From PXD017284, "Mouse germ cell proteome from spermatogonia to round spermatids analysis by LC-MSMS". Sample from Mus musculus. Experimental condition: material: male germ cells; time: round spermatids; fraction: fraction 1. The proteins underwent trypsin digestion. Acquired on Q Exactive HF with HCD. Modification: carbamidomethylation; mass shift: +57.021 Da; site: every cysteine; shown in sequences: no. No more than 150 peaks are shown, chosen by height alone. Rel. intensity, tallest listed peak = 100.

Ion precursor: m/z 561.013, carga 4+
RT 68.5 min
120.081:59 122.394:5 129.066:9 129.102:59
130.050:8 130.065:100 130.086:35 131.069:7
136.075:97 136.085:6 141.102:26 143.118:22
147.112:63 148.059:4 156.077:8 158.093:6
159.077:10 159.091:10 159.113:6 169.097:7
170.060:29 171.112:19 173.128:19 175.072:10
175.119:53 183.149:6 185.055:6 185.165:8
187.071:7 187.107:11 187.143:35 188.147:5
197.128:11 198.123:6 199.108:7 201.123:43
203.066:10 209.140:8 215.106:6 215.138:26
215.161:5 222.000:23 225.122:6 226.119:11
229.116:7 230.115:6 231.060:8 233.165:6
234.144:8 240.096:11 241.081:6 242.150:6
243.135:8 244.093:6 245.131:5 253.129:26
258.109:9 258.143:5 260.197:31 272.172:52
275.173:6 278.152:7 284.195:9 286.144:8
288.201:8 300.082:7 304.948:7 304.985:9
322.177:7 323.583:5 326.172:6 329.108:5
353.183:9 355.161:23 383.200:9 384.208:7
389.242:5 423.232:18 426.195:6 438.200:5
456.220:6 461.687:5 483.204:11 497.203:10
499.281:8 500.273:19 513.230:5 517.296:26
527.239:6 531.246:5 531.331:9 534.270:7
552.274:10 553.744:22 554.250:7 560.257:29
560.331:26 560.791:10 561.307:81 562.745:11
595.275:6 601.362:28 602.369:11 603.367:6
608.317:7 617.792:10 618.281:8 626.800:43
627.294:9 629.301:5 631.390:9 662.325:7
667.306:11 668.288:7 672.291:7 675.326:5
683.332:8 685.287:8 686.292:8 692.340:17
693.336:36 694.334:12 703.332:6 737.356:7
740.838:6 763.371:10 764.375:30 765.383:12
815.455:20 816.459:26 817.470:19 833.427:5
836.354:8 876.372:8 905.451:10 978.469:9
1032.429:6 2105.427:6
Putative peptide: APQETYADIGGLDNQIQEIK + a calcium ion in place of two protons (+37.947 Da) (site open)
Probability correct: 0.40
Fragment matches: y1-H2O at 129.10, y1-NH3 at 130.09, imm(Y) at 136.08, a2 at 141.10, y1 at 147.11, b2 at 169.10, y2 at 260.20, internal PQE at 355.16, y3 at 389.24, b4 at 426.20, y4-H2O at 499.28, y4-NH3 at 500.27, y8(2+) at 513.23, y4 at 517.30, b5 at 527.24, y11-H2O(2+) at 617.79, y11-NH3(2+) at 618.28, y11(2+) at 626.80, b6-H2O at 672.29, y12(2+) at 683.33, b8 at 876.37